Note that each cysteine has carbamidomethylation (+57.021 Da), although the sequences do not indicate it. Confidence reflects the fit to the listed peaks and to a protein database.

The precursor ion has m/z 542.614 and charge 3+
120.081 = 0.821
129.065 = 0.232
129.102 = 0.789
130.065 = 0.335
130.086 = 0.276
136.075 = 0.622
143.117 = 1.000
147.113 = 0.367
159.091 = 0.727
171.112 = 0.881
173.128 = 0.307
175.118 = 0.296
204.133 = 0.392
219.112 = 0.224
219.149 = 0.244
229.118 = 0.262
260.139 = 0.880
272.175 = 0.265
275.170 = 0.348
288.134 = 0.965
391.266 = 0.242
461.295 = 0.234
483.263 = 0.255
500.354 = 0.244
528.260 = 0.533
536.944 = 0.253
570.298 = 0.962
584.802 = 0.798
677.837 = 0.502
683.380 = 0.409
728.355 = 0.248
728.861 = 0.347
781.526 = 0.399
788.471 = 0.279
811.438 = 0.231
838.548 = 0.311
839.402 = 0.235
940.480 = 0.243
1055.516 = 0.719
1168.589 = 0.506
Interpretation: VATWLDEQISHAAGK - 0.99
Mods: none
Bonds covered: 12 of 14
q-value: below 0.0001
Organism: Nezara viridula
Measured neutral mass: 1624.820 Da
Peak identities:
ion	m/z
y1+	147.113
y2+	204.133
y3+	275.170
y5+	483.263
y6+	570.298
y7+	683.380
y8+	811.438
y9+	940.480
y10+	1055.516
y10++	528.260
y11+	1168.589
y11++	584.802
y12++	677.837
y13++	728.355
b2+	171.112
y1-H2O+	129.102
y1-NH3+	130.086
a2+	143.117
precursor-NH3+++	536.944
int(AG)	129.065
int(LD)	229.118
int(TW-CO)	260.139
int(TW)	288.134
imm W	159.091
y13++ isotope	728.861

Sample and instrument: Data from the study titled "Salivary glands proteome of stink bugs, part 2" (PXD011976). Source organism: Nezara viridula. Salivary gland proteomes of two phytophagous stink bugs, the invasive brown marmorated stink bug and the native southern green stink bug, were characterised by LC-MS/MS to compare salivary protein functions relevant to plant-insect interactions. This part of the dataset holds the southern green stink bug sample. The sample: material: salivary glands; sex and stage: mature female; extract: soluble protein extract, trypsin digest. The digest was prepared with trypsin. Measurements were performed with Q Exactive Plus as the instrument.